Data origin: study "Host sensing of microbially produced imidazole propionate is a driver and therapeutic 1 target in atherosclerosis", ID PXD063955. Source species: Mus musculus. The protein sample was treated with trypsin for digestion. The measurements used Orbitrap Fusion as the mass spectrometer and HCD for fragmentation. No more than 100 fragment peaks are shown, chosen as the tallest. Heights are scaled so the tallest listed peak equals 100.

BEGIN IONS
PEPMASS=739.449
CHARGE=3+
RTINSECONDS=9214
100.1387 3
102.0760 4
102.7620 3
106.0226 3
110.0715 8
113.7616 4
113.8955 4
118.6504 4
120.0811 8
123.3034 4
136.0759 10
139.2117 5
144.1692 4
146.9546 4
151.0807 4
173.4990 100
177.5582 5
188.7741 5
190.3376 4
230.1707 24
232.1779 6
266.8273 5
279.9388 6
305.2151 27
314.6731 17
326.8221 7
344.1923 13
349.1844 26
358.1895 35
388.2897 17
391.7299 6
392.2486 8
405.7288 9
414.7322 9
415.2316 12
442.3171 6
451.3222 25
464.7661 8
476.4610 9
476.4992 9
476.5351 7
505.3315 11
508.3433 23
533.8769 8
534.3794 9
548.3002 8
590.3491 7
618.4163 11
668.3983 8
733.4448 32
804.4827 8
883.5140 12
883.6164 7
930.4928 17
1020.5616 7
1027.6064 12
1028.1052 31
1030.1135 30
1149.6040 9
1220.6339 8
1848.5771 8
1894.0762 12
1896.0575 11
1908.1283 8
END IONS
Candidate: (+304.21)-SLLDASEEAIK(+304.21)K(+304.21)
Conf.: 99%
Modifications: a TMTpro tag on the N-terminus, a TMTpro tag on K11 and a TMTpro tag on K12; Calculated monoisotopic mass: 2215.3245 Da; Explained intensity: 23%; Protein: Vinculin (Vcl, Q64727); Position in protein: 721-732; Taxon: Mus musculus; Precursor neutral mass: 2215.325 Da; Order not shown by the fragments: S6-E7
Fragment annotation: 305.2151 intact tag, 392.2486 b1, 442.3171 y2++, 451.3222 y1, 505.3315 b2, 534.3794 y4++, 618.4163 b3, 733.4448 b4, 804.4827 b5, 883.5140 b11++, 883.6164 y2, 1020.5616 b7, 1149.6040 b8, 1220.6339 b9